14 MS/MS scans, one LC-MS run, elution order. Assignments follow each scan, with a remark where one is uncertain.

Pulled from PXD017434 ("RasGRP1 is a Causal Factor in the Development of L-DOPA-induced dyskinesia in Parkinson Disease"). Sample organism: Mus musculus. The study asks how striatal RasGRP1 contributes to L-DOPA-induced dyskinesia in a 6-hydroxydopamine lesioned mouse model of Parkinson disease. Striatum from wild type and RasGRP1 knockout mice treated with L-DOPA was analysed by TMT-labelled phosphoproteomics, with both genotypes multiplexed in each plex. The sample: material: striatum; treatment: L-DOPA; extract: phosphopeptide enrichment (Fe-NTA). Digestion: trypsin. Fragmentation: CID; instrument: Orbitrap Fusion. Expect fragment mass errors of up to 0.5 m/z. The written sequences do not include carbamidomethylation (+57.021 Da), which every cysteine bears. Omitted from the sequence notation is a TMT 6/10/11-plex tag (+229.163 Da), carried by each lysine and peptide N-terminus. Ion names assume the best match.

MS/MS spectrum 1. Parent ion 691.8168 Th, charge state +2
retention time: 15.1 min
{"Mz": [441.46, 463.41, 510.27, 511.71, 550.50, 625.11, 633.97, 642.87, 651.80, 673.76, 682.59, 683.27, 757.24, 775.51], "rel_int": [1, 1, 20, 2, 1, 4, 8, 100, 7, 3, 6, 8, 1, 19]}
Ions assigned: 775.51 (y8) | 441.46 (b2) | 510.27 (b3-98) | 642.87 (precursor-98^2) | 683.27 (precursor-18^2)
Proposed sequence: PNS(ph)PQSSGSGR
Confidence: 0.85

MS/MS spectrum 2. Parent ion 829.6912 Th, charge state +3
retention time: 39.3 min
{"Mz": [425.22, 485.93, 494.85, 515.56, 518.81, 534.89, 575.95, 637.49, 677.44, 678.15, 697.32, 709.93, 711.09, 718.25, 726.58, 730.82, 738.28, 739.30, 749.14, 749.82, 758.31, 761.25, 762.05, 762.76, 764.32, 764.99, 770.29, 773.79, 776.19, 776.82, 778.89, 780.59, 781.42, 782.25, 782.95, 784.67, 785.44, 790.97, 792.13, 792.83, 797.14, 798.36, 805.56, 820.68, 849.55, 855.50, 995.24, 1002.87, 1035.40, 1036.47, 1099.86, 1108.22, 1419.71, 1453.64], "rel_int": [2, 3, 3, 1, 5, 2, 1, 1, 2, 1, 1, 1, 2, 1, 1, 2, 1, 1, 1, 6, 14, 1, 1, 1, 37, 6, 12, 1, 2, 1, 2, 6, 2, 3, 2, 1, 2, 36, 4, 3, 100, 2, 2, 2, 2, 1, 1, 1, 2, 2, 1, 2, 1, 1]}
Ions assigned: 425.22 (y3) | 1035.40 (y9) | 758.31 (y13-18^2) | 485.93 (b6-98^2) | 677.44 (b9-98^2) | 770.29 (b11-98^2) | 797.14 (precursor-98^3) | 1036.47 (y9 isotope)
Proposed sequence: REEQT(ph)DTS(ph)DGESVTHHIR at M+1
Confidence: 0.35
Could also be: REEQTDT(ph)S(ph)DGESVTHHIR at M+1, 0.25; REEQT(ph)DT(ph)SDGESVTHHIR at M+1, 0.15
The site of the modification is ambiguous.

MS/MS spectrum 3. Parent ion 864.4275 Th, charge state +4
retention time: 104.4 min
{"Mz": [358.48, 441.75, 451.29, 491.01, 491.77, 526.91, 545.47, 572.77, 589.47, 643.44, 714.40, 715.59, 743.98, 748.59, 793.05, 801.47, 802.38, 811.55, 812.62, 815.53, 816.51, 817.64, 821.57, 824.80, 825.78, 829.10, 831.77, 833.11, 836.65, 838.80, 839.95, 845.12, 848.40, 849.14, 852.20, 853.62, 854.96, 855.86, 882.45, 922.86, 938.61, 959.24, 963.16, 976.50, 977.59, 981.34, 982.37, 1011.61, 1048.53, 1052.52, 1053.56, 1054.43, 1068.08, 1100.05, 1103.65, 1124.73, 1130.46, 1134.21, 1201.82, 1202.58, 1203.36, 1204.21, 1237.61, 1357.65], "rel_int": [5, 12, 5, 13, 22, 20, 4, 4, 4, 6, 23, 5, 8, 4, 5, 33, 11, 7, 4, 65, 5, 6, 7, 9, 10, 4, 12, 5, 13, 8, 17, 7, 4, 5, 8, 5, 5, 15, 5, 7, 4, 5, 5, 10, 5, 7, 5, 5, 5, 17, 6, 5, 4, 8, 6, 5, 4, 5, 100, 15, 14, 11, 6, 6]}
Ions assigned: 976.50 (y16^2) | 1124.73 (y19^2) | 1201.82 (y21^2) | 801.47 (y21^3) | 643.44 (b5) | 714.40 (b6) | 811.55 (b7) | 882.45 (b8) | 441.75 (b8^2) | 1052.52 (b10) | 526.91 (b10^2) | 829.10 (b17^2) | 839.95 (precursor-98^4) | 715.59 (b6 isotope) | 812.62 (b7 isotope) | 1053.56 (b10 isotope)
Proposed sequence: AEAAAAPAVAPGPAQPGHVS(ph)PTPATTS(ph)PGEK at M+1
Confidence: 0.40
Could also be: AEAAAAPAVAPGPAQPGHVSPT(ph)PATTS(ph)PGEK at M+1, 0.20; AEAAAAPAVAPGPAQPGHVSPTPATT(ph)S(ph)PGEK at M+1, 0.05; AEAAAAPAVAPGPAQPGHVSPTPAT(ph)TS(ph)PGEK at M+1, 0.05
The site of the modification is ambiguous.

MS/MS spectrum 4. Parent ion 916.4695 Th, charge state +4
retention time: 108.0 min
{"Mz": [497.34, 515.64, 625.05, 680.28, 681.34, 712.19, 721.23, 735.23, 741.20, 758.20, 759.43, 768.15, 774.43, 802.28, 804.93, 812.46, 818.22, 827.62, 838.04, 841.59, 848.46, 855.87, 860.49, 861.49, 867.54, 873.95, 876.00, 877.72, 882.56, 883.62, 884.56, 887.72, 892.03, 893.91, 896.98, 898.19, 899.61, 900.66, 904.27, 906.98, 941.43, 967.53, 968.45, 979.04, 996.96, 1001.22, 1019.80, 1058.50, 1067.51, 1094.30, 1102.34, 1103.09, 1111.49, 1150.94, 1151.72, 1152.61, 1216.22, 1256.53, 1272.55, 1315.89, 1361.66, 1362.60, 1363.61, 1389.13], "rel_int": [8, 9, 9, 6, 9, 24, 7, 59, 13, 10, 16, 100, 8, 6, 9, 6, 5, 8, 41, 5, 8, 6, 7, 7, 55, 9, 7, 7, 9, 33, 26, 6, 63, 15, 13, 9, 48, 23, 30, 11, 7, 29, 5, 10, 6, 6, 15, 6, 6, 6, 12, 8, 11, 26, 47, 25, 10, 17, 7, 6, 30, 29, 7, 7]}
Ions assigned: 1150.94 (y22^2) | 768.15 (y22^3) | 1256.53 (y24^2) | 838.04 (y24^3) | 1111.49 (y32^3) | 967.53 (b7) | 625.05 (b10^2) | 1361.66 (b11) | 1216.22 (b21^2) | 1272.55 (b22^2) | 774.43 (y7-18) | 861.49 (y8-18) | 497.34 (b3-18) | 681.34 (a5 or b11^2) | 1102.34 (y22-98^2 or y21^2) | 892.03 (precursor-98^4) | 968.45 (b7 isotope) | 1362.60 (b11 isotope)
Proposed sequence: TPSPPEEPSPLPS(ph)PTASPNHTLAPASPAPVRPR at M+1
Confidence: 0.60
Could also be: TPSPPEEPSPLPSPTAS(ph)PNHTLAPASPAPVRPR at M+1, 0.15; TPSPPEEPSPLPSPT(ph)ASPNHTLAPASPAPVRPR at M+1, 0.10
The site of the modification is ambiguous.

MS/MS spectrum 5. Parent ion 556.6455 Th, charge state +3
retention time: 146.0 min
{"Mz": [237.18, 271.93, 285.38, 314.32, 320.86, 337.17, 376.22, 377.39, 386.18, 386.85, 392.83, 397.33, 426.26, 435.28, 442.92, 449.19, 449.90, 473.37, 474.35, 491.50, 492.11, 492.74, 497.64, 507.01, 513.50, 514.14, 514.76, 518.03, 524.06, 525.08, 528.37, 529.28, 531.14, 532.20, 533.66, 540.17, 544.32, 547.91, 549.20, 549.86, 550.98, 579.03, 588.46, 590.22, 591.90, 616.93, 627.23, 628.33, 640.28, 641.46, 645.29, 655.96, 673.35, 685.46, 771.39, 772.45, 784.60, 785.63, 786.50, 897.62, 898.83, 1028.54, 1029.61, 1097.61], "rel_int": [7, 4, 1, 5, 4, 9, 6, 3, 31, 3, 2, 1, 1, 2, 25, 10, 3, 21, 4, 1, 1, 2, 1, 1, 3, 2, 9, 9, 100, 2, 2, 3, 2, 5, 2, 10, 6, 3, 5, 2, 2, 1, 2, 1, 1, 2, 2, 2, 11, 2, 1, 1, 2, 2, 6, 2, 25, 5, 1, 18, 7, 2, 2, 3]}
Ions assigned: 376.22 (y1) | 473.37 (y2) | 237.18 (y2^2) | 640.28 (y3) | 320.86 (y3^2) | 771.39 (y4) | 386.18 (y4^2) | 442.92 (y5^2) | 513.50 (b3) | 784.60 (b6) | 897.62 (b7) | 449.19 (b7^2) | 514.76 (b8^2) | 271.93 (y3-98^2) | 337.17 (y4-98^2) | 529.28 (y8-98^2) | 1097.61 (b9-98) | 524.06 (precursor-98^3) | 474.35 (y2 isotope) | 641.46 (y3 isotope) | 772.45 (y4 isotope) | 785.63 (b6 isotope)
Proposed sequence: VLAN(deam)GVLMS(ph)PK
Confidence: 0.90

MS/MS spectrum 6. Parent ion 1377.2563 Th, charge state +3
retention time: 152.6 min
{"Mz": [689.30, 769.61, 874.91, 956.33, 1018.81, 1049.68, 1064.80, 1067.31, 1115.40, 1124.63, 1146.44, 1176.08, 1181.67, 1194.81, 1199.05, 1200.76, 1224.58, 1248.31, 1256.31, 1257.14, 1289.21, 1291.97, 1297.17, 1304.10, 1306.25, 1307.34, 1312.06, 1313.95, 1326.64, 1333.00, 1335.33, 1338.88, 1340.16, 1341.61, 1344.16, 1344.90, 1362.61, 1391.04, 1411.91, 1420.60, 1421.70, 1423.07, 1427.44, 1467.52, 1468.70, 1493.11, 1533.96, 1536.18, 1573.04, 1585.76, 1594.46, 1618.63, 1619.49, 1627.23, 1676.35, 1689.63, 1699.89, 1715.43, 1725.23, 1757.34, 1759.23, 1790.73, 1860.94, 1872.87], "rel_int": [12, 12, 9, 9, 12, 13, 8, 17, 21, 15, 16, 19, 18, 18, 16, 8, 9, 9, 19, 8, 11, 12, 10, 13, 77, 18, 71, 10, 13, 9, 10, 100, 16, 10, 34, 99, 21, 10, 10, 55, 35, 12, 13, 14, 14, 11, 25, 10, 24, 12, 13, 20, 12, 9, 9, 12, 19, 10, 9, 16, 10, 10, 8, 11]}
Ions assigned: 1194.81 (y8) | 1420.60 (y10) | 1124.63 (y17^2) | 1313.95 (y20^2) | 1146.44 (b9) | 1533.96 (b26^2) | 1306.25 (b23-98^2) | 1573.04 (b27-18^2) | 1067.31 (y16^2 or y26^3) | 1344.16 (precursor-98^3) | 1421.70 (y10 isotope)
Proposed sequence: GPSSQEDESGGLEDS(ph)PDRGACST(ph)PEMPQFESVK at M+1
Confidence: 0.35
Could also be: GPSSQEDESGGLEDS(ph)PDRGACS(ph)TPEMPQFESVK at M+1, 0.05; GPSSQEDESGGLEDSPDRGACS(ph)T(ph)PEMPQFESVK at M+1, 0.05
The site of the modification is ambiguous.

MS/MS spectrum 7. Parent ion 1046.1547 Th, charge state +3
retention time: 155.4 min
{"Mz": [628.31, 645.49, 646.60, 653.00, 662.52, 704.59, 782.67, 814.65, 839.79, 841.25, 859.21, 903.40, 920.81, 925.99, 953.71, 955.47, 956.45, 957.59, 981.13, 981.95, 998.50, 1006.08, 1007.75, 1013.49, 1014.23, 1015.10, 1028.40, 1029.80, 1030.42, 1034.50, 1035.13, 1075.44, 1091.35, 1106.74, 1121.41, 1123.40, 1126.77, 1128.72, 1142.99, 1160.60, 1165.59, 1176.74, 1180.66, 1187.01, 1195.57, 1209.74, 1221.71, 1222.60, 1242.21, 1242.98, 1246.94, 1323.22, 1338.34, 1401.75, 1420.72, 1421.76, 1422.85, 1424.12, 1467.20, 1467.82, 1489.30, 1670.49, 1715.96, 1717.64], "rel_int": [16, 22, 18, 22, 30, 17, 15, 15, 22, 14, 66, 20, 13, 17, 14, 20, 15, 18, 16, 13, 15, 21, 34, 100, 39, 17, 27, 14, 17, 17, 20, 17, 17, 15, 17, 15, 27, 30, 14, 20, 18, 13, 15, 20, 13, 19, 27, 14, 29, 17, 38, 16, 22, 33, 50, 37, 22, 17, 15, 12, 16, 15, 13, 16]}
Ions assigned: 1128.72 (y8) | 1715.96 (y15) | 645.49 (b5) | 1420.72 (b12) | 1246.94 (y23-98^2) | 1013.49 (precursor-98^3) | 1421.76 (b12 isotope)
Proposed sequence: AASSVPET(ph)PTAVPAASSSSWDTYYQPR at M+1
Confidence: 0.30

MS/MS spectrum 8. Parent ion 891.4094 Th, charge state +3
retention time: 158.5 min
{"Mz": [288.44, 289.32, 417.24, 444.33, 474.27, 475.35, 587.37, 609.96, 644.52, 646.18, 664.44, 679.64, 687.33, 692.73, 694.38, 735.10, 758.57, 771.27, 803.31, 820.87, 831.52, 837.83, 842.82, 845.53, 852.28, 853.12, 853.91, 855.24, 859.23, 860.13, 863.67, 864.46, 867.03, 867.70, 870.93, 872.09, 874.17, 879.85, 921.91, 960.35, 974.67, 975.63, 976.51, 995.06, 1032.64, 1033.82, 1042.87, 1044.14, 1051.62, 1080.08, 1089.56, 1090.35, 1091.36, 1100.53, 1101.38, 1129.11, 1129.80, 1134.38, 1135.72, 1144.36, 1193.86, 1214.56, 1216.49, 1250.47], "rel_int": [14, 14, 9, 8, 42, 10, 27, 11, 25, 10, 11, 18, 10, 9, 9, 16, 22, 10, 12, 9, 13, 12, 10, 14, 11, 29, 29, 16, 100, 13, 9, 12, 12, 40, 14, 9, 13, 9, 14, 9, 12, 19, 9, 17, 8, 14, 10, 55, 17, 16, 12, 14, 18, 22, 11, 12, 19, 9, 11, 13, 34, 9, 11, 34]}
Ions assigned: 417.24 (y3) | 474.27 (y4) | 587.37 (y5) | 831.52 (y7) | 960.35 (y8) | 1089.56 (y9) | 609.96 (y10^2) | 444.33 (b2) | 758.57 (b5) | 845.53 (b6) | 974.67 (b7) | 644.52 (b10^2 or y11-98^2) | 859.23 (precursor-98^3) | 475.35 (y4 isotope)
Proposed sequence: TISNLSENQAS(ph)EEEDELGELR
Confidence: 0.99

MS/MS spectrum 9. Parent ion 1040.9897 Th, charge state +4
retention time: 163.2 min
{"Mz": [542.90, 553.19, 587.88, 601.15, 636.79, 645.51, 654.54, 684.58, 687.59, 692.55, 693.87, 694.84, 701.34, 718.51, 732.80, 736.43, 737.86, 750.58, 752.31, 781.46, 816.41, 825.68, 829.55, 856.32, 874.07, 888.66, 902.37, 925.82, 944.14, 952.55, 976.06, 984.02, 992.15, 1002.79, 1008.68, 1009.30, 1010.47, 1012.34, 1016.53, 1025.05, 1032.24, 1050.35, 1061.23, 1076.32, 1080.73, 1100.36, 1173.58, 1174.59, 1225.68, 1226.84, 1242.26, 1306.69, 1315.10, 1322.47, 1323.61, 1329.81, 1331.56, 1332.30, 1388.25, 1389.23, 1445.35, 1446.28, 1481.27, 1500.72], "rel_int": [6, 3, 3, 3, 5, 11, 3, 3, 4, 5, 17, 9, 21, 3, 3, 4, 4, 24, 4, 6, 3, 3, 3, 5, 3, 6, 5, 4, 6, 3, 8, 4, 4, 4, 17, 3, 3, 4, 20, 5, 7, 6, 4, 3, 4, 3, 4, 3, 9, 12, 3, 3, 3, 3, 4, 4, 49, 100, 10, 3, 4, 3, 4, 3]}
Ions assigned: 944.14 (y18^2) | 1225.68 (y23^2) | 1331.56 (y25^2) | 1388.25 (y26^2) | 1445.35 (y27^2) | 781.46 (b4) | 693.87 (b10^2) | 750.58 (b11^2) | 1226.84 (y35-98^3) | 587.88 (b9-98^2) | 701.34 (b11-98^2) | 1016.53 (precursor-98^4)
Proposed sequence: RLS(ph)DSSFVANLPN(deam)GYMPDLQRPESSSSSPASPATER
Confidence: 0.55

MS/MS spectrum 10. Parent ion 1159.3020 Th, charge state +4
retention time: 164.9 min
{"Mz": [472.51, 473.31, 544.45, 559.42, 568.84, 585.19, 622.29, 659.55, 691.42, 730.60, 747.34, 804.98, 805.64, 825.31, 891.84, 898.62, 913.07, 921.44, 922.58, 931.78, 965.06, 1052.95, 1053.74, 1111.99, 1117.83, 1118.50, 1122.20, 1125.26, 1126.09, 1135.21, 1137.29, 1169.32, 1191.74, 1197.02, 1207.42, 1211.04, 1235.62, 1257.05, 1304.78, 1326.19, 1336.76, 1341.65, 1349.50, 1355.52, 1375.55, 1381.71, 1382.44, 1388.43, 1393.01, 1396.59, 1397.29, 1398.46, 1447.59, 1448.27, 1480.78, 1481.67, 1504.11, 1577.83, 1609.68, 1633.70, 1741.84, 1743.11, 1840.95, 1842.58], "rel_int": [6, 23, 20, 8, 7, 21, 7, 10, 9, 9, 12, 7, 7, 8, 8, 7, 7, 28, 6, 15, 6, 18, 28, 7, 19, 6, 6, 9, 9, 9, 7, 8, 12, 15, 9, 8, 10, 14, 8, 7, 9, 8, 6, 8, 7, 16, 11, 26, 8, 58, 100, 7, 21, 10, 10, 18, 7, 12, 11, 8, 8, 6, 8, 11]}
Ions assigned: 473.31 (y2) | 544.45 (y3) | 659.55 (y4) | 730.60 (y5) | 804.98 (y13^2) | 1052.95 (y18^2) | 1117.83 (y19^2) | 1197.02 (y21^2) | 1396.59 (y25^2) | 931.78 (y25^3) | 1447.59 (y26^2) | 1741.84 (y31^2) | 472.51 (b2) | 585.19 (b3) | 1480.78 (b11) | 1609.68 (b12) | 1235.62 (b9-17) | 1840.95 (b15-98) | 1191.74 (b20-18^2) | 691.42 (y11^2 or b10^2) | 921.44 (b14^2 or b15-98^2) | 1381.71 (y11 or b10)
Proposed sequence: IELPNS(ph)TSTEVEMTPSSEASEPVQN(deam)GNLSHNIEAADAPK at M+1
Confidence: 0.80

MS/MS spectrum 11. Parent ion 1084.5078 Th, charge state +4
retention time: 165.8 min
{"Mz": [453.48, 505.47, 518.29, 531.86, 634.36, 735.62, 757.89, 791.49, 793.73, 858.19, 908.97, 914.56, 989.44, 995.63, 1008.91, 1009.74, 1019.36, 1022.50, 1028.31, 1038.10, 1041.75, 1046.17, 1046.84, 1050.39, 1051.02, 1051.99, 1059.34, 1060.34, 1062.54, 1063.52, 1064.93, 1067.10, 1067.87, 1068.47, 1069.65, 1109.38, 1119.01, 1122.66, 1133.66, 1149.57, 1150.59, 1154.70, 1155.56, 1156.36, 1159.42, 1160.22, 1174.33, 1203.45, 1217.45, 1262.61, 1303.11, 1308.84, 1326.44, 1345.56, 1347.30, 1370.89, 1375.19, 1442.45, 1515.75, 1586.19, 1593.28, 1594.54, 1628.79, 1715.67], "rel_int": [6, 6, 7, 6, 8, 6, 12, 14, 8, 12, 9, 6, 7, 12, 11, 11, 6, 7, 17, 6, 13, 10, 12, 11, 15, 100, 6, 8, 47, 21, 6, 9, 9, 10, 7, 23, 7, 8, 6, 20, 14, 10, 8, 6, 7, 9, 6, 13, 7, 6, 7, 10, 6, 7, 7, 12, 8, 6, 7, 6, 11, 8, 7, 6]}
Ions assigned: 505.47 (y2) | 634.36 (y3) | 1062.54 (y7) | 531.86 (y7^2) | 1149.57 (y8) | 1262.61 (y9) | 1109.38 (y18^2) | 1159.42 (y19^2) | 1203.45 (y20^2) | 1375.19 (y23^2) | 791.49 (b5) | 757.89 (b12^2) | 1008.91 (b17^2) | 1593.28 (b28^2) | 1068.47 (b8-18) | 1345.56 (b11-98) | 1050.39 (b18-18^2) | 1174.33 (b21-98^2) | 1370.89 (b24-18^2) | 1063.52 (y7 isotope) | 1069.65 (b8-18 isotope) | 1150.59 (y8 isotope)
Proposed sequence: APS(ph)PEPPTEEVAAETNSTPDDLEAQDALSPETTEEK at M+1
Confidence: 0.85

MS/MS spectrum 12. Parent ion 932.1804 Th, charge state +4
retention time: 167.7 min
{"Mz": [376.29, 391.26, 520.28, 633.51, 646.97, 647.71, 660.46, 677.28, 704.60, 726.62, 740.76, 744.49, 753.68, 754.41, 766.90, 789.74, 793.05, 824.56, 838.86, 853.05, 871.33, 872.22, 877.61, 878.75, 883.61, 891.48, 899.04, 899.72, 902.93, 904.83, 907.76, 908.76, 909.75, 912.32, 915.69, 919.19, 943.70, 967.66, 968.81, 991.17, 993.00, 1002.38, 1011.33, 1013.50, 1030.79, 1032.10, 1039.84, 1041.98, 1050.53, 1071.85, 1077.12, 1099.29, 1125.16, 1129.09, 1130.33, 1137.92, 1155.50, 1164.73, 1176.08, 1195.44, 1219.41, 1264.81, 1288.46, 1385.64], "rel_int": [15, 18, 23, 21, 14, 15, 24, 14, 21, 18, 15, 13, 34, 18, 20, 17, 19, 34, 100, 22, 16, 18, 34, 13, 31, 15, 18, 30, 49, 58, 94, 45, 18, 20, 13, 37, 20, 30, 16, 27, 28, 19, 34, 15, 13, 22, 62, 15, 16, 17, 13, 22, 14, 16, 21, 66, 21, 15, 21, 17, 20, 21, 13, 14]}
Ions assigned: 391.26 (y3) | 520.28 (y4) | 633.51 (y5) | 877.61 (y7) | 1288.46 (y10) | 726.62 (y11^2) | 824.56 (y13^2) | 853.05 (y14^2) | 1164.73 (b6) | 647.71 (b7^2) | 753.68 (b9^2) | 838.86 (b11^2) | 902.93 (b12^2) | 967.66 (b13^2) | 1011.33 (b14^2) | 1039.84 (b15^2) | 1137.92 (b17^2) | 1219.41 (b18^2) | 912.32 (y16-98^2) | 704.60 (b9-98^2) | 1002.38 (b14-18^2) | 1030.79 (b15-18^2) | 907.76 (precursor-98^4) | 878.75 (y7 isotope)
Proposed sequence: QNPAKS(ph)EVIAVEESGPVYDS(ph)EDELEESR at M+1
Confidence: 0.85
Could also be: QN(deam)PAKS(ph)EVIAVEESGPVYDS(ph)EDELEESR, 0.05
A deamidated peptide is hard to tell from a heavier isotope of the unmodified one.

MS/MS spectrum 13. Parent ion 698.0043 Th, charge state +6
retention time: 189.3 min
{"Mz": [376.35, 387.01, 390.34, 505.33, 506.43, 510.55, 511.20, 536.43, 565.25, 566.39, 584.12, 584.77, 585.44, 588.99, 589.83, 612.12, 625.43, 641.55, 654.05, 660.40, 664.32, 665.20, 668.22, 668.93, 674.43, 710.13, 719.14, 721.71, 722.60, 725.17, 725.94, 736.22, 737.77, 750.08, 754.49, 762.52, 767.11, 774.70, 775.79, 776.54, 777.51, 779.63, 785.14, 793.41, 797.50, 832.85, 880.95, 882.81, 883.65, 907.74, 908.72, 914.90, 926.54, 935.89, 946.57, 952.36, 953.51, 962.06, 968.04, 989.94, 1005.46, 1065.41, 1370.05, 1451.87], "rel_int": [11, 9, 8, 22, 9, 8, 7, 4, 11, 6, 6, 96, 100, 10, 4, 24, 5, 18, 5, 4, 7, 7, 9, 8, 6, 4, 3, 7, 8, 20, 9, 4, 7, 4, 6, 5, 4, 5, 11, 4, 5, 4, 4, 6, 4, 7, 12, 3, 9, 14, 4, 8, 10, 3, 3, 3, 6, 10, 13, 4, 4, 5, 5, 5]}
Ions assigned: 376.35 (y1) | 505.33 (y2) | 387.01 (y5^2) | 536.43 (y8^2) | 584.77 (y9^2) | 641.55 (y10^2) | 612.12 (b10^2) | 668.22 (b11^2) | 725.17 (b12^2) | 775.79 (b13^2) | 926.54 (b16^2) | 754.49 (y5-18) | 506.43 (y2 isotope)
Proposed sequence: GHDLSPLASDILTNTSGS(ph)MDEGDDYLPPTTPAVEK at M+1
Confidence: 0.30
Could also be: GHDLSPLASDILTNTSGSMDEGDDY(ph)LPPTTPAVEK at M+1, 0.30; GHDLSPLASDILTNTS(ph)GSMDEGDDYLPPTTPAVEK at M+1, 0.10; GHDLSPLASDILTNTSGSMDEGDDYLPPTT(ph)PAVEK at M+1, 0.05
The site of the modification is ambiguous.

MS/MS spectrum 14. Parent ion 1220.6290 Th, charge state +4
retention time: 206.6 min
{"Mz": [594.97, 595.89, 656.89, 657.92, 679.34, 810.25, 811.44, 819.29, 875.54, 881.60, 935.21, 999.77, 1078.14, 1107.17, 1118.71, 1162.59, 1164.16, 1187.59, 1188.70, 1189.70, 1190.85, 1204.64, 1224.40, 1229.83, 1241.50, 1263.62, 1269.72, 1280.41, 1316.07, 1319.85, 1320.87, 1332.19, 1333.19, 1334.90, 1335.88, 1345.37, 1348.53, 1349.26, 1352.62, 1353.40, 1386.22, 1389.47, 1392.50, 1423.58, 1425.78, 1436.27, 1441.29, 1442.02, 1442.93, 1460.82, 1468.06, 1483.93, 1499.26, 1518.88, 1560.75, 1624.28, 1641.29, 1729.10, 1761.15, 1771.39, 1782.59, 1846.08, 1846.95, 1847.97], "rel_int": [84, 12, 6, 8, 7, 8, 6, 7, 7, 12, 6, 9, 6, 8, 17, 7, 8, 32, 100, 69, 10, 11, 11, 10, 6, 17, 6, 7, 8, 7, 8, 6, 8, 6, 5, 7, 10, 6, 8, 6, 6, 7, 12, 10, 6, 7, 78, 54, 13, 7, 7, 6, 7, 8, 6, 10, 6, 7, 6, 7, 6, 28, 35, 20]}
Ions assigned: 881.60 (y5) | 1188.70 (y8) | 594.97 (y8^2) | 1319.85 (y9) | 999.77 (y17^2) | 1389.47 (y24^2) | 1436.27 (y36^3) | 1269.72 (b19^2) | 1441.29 (b22^2) | 1846.08 (b31^2) | 1729.10 (y14-18) | 1624.28 (y29-18^2) | 1392.50 (b22-98^2) | 1771.39 (b30-18^2) | 1189.70 (y8 isotope)
Proposed sequence: SQQQKPEEEAVSSSQS(ph)PTATEIPGPLGSGLMPPLPFFNK at M+1
Confidence: 0.25
Could also be: SQQQKPEEEAVS(ph)SSQSPTATEIPGPLGSGLMPPLPFFNK at M+1, 0.10; SQQQKPEEEAVSS(ph)SQSPTATEIPGPLGSGLMPPLPFFNK at M+1, 0.10; SQQQKPEEEAVSSS(ph)QSPTATEIPGPLGSGLMPPLPFFNK at M+1, 0.05
The site of the modification is ambiguous.